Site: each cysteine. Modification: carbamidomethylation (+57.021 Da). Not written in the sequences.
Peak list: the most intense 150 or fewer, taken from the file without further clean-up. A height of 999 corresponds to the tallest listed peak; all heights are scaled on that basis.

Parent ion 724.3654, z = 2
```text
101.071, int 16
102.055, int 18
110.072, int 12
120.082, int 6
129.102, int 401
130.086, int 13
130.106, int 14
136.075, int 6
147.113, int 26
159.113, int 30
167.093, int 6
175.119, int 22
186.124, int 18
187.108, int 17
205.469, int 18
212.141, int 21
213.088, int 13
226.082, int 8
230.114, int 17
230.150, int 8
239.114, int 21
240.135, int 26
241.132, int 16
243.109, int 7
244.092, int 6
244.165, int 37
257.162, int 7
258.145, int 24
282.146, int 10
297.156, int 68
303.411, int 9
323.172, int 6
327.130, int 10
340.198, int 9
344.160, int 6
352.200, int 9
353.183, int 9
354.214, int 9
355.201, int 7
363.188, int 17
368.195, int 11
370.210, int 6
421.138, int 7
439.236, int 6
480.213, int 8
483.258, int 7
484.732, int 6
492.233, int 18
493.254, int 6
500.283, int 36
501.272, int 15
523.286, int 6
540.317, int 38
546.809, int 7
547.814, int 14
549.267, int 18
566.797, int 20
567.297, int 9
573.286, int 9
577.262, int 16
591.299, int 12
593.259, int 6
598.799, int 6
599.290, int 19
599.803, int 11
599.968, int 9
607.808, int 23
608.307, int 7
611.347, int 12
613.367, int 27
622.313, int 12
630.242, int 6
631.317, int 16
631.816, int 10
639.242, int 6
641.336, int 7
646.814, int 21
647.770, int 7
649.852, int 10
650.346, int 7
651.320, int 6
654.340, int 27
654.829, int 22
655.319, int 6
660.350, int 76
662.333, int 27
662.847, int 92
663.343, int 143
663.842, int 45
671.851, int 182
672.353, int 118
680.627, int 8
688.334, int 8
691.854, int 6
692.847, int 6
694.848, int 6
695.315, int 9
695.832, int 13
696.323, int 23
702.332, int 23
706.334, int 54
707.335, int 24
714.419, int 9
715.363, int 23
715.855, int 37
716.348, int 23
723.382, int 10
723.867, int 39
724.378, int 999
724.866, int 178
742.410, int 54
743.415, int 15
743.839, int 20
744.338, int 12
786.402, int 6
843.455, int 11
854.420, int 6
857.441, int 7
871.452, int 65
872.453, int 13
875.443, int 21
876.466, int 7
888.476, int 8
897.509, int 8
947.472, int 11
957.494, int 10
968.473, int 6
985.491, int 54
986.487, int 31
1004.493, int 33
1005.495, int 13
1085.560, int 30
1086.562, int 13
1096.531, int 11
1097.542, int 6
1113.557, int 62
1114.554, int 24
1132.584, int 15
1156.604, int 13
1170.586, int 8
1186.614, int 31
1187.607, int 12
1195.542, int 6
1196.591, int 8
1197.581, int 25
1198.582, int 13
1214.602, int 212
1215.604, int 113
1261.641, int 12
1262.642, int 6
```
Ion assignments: [(147.113, "y1"), (363.188, "y3"), (492.233, "y4"), (591.299, "y5"), (662.333, "y6"), (875.443, "y8"), (1004.493, "y9"), (1132.584, "y10"), (566.797, "y10++"), (1261.641, "y11"), (631.317, "y11++"), (187.108, "b2"), (573.286, "b5"), (786.402, "b7"), (857.441, "b8"), (1085.560, "b10"), (651.320, "b12++"), (129.102, "y1-H2O"), (130.086, "y1-NH3"), (258.145, "y2-H2O"), (622.313, "y11-H2O++"), (671.851, "y12-H2O++"), (159.113, "a2"), (715.363, "prec-H2O++"), (715.855, "prec-NH3++"), (102.055, "immonium E"), (130.106, "y1-H2O 13C"), (567.297, "y10++ 13C"), (631.816, "y11++ 13C"), (672.353, "y12-H2O++ 13C"), (1005.495, "y9 13C"), (1086.562, "b10 13C"), (1262.642, "y11 13C")]
Top candidate: SVEKENVAVESEK, probability 0.99
PTMs: none
Molecular formula: C60H102N16O25
Monoisotopic mass: 1446.7202 Da
Error: -2.7 ppm
Intensity explained: 25%
Backbone bonds with an ion: 9 of 12
Protein: Coiled-coil domain-containing protein 9 (CCDC9, Q9Y3X0)
Protein positions: 60-72

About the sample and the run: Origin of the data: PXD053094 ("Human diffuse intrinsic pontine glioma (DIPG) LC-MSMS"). Sample species: Homo sapiens. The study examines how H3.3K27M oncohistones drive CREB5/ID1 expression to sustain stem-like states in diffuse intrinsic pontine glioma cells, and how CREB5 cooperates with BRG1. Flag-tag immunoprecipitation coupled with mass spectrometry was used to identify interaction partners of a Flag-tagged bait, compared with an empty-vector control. Experimental condition: material: anti-Flag immunoprecipitate from whole-cell lysate; extract: Flag affinity pull-down, SDS-PAGE gel bands. Digestion protease: trypsin. The instrument in this experiment was Q Exactive HF; ions were fragmented by HCD.